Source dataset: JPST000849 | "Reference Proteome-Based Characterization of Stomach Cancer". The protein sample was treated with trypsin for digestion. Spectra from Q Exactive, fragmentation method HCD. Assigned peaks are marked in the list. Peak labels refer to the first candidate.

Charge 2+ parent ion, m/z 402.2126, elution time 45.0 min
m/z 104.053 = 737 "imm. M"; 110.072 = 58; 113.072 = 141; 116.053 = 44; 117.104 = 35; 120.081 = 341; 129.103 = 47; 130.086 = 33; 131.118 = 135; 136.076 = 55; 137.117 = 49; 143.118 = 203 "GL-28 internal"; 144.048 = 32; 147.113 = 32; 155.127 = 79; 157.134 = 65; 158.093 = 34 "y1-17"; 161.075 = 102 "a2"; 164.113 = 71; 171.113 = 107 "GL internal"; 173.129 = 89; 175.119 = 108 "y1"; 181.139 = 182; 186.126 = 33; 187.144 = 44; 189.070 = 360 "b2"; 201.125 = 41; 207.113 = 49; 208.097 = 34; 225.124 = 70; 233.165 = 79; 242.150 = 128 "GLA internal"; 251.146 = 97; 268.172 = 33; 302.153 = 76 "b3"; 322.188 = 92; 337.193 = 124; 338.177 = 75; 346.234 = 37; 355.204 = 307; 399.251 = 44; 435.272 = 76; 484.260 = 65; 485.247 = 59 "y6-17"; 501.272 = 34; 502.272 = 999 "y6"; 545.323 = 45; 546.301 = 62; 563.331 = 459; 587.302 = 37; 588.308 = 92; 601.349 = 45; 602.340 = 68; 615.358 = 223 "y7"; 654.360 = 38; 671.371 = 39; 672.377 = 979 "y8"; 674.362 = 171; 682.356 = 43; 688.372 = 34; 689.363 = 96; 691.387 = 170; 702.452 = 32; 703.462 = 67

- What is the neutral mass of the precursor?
  By the relation M = (m/z − 1.00728) × 2, M is 802.411 Da.

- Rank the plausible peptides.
  MGLAGAAGR (0.90)

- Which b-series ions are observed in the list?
  b2 and b3.

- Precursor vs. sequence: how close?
  With a calculated m/z of 402.2133, the error comes to -1.6 ppm.

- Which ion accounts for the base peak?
  The identity of the m/z 502.272 peak is y6: the last 6 residues (AGAAGR), charge 1+.

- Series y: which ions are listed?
  y1, y6, y7 and y8.